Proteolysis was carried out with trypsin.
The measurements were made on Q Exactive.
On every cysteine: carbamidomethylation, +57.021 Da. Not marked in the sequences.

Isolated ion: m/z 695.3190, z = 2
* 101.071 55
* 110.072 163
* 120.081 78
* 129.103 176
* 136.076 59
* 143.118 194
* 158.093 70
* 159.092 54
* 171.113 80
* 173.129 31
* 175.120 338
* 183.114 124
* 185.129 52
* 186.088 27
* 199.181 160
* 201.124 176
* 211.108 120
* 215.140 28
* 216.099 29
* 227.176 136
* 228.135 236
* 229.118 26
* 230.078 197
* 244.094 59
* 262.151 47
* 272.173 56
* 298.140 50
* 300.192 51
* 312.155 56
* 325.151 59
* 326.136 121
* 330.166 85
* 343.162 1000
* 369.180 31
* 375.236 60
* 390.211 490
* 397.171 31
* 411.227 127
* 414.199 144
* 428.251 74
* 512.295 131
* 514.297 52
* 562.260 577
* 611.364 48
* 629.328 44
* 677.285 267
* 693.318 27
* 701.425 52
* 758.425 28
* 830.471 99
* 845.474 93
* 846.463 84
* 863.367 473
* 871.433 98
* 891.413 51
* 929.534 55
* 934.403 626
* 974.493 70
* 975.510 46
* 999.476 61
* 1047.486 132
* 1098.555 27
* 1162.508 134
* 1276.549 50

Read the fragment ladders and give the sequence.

Since the precursor at m/z 695.3190 has charge 2+, its neutral mass is 1388.623 Da.

y-ion ladder, read starting at the C-terminus, from H2O plus a proton (19.018):
y1 175.120: +156.102 = R
y3 390.211: +215.091 = possibly N + T, or Q + S
y5 562.260: +172.049 = possibly D + G
y6 677.285: +115.025 = D
y7 863.367: +186.082 = W
y8 934.403: +71.036 = A
y9 1047.486: +113.083 = L/I
y10 1162.508: +115.022 = D
y11 1276.549: +114.041 = N
From the final y ion to the whole peptide (MH+): 113.08 = L/I

Reading the b ions from the N-terminus, with a proton (1.007) as the start:
b2 228.135: +227.128 = possibly A + R, or L/I + N, or Q + V
b3 343.162: +115.027 = D

That gives LNDLAWD[172.049][215.091]R; these steps do not settle the rest. Any L could be I.

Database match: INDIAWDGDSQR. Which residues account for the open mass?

172.049: GD, 172.048 by calculation
215.091: SQ, 215.091 by calculation
Total: 1388.632 Da calculated, 1388.623 Da from the precursor.

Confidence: very likely, 90%
Fragment ions:
b3 343.16
y8 934.40
y5 562.26
y3 390.21
y7 863.37
y1 175.12
y6 677.29
b2 228.14
int(ND) 230.08
int(DI-CO) 201.12
int(NDIA) 414.20
y10 1162.51
y9 1047.49
b3-NH3 326.14
b2-NH3 211.11
y1-NH3 158.09
b3-H2O 325.15
imm(Q) 101.07
imm(W) 159.09
int(IA) 185.13
y11 1276.55
int(SQ) 216.10
int(DI) 229.12